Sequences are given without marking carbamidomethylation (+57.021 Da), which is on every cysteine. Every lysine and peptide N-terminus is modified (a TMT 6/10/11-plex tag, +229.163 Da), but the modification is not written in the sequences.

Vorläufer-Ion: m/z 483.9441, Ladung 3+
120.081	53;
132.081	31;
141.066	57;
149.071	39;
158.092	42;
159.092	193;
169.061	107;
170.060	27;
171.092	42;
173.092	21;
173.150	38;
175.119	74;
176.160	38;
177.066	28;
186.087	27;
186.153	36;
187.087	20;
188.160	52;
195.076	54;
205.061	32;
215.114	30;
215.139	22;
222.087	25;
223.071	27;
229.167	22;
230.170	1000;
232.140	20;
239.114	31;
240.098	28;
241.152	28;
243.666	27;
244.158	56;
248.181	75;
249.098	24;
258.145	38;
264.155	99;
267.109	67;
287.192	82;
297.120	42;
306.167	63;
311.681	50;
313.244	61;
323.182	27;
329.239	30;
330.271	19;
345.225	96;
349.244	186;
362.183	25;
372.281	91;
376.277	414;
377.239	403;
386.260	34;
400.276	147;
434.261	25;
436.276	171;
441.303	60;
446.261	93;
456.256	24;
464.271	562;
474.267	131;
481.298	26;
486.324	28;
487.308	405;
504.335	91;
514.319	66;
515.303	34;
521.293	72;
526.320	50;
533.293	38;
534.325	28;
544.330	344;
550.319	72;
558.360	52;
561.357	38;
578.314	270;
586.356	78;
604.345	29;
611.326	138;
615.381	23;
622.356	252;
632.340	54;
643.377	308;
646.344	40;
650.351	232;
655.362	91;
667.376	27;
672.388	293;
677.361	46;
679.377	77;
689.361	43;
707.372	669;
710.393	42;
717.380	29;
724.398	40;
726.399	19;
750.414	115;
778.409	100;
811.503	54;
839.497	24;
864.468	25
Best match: GLWGPVHELGR
Confidence: 99%
Competing matches: none found
Modifications: only the fixed ones | Precursor mass error: +0.9 ppm | Bonds covered: 10 of 10 | Neutral mass: 1448.810 Da | Order taken from the database: none
Peak identities: 158.092 -> y1-NH3, 159.092 -> imm W, 175.119 -> y1, 215.114 -> y2-NH3, 230.170 -> intact tag, 232.140 -> y2, 287.192 -> b1, 306.167 -> y5²⁺, 345.225 -> y3, 372.281 -> a2, 400.276 -> b2, 456.256 -> y4-H2O, 474.267 -> y4, 558.360 -> a3, 586.356 -> b3, 611.326 -> y5, 615.381 -> a4, 643.377 -> b4, 710.393 -> y6, 811.503 -> a6, 839.497 -> b6, 864.468 -> y8

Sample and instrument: Material from Rattus norvegicus was analysed. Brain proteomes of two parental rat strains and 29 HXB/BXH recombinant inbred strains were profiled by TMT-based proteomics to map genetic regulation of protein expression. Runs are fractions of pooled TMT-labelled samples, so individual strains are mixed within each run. Sample conditions: material: whole brain. Proteins were cut into peptides with trypsin. How were the spectra acquired? On Orbitrap Fusion, using HCD.